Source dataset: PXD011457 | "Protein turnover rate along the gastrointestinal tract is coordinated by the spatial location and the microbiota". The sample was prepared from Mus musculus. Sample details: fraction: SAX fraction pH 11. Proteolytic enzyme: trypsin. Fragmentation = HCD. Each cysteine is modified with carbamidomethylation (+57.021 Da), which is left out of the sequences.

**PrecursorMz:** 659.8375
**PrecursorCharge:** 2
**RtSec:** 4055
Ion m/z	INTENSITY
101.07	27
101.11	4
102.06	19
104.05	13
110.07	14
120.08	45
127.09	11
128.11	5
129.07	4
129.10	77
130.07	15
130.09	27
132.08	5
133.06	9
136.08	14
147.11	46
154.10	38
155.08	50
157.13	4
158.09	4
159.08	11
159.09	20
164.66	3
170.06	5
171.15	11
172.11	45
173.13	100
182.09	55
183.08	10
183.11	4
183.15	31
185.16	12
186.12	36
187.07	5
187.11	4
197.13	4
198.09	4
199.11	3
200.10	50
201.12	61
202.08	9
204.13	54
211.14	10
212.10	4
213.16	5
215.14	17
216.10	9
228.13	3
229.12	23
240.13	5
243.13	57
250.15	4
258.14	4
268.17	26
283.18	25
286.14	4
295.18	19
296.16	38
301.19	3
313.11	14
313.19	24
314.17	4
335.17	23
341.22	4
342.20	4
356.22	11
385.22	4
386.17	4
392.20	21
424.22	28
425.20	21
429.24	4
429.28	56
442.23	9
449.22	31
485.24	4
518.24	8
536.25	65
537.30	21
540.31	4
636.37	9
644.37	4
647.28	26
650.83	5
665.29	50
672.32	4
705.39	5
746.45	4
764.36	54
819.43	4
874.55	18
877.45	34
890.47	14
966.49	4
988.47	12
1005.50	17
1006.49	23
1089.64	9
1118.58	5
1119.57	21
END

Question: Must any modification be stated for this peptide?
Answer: No modifications to list.

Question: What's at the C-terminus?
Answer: Lysine, K.

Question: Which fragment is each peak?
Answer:
ion	m/z
a1	101.07
K immonium	101.11
E immonium	102.06
M immonium	104.05
y1-H2O	129.10
y1-NH3	130.09
y1	147.11
a2	172.11
b2-H2O	182.09
b2-NH3	183.08
int LV-CO	185.16
y2-H2O	186.12
y2-NH3	187.11
b2	200.10
int VE-CO	201.12
int SGG	202.08
y2	204.13
int LV	213.16
int IE-CO	215.14
int VE	229.12
int IE	243.13
b3-H2O	295.18
b3-NH3	296.16
b3	313.19
int AIE	314.17
y3	335.17
int ELV	342.20
int IEL	356.22
y4	392.20
b4-H2O	424.22
b4-NH3	425.20
int LVES	429.24
b4	442.23
y5	449.22
y6-H2O	518.24
y6	536.25
b5-H2O	537.30
b6-H2O	636.37
y7-H2O	647.28
prec-H2O(2+)	650.83
y7	665.29
y8	764.36
y9	877.45
b10-H2O	966.49
y10-H2O	988.47
y10	1006.49
y11	1119.57

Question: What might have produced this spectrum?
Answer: {"QAIELVESGGMGK": 0.99}